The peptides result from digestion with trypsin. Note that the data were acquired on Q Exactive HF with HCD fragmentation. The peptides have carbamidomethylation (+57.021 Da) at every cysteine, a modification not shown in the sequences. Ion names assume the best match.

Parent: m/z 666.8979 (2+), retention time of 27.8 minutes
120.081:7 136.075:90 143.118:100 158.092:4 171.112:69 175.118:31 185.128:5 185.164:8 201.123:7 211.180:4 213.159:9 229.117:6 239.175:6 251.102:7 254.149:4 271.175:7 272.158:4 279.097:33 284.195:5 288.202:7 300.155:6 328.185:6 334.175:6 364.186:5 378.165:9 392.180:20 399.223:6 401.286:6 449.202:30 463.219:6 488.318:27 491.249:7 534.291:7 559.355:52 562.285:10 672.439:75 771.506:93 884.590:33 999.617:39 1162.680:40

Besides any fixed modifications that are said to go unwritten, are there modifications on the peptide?
No reportable modification.

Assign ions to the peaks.
175.118 (y1), 288.202 (y2), 401.286 (y3), 488.318 (y4), 559.355 (y5), 672.439 (y6), 771.506 (y7), 884.590 (y8), 999.617 (y9), 1162.680 (y10), 171.112 (b2), 334.175 (b3), 449.202 (b4), 562.285 (b5), 158.092 (y1-NH3), 271.175 (y2-NH3), 143.118 (a2), 534.291 (a5), 185.128 (int(LA)), 185.164 (int(IV-CO)), 201.123 (int(SL)), 213.159 (int(IV)), 229.117 (int(DI)), 251.102 (int(YD-CO)), 254.149 (int(LAS-H2O)), 272.158 (int(LAS)), 279.097 (int(YD)), 284.195 (int(VLA)), 328.185 (int(DIV)), 378.165 (int(VYD)), 392.180 (int(YDI)), 491.249 (int(VYDI)), 136.075 (Imm-Y)

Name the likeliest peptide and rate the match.
1) AVYDIVLASLLR - near certain

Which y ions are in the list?
y1, y2, y3, y4, y5, y6, y7, y8, y9 and y10.

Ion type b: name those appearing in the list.
b2, b3, b4 and b5.

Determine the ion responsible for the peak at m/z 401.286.
m/z 401.286 is identified as y3, representing the last 3 residues (LLR), charge 1+.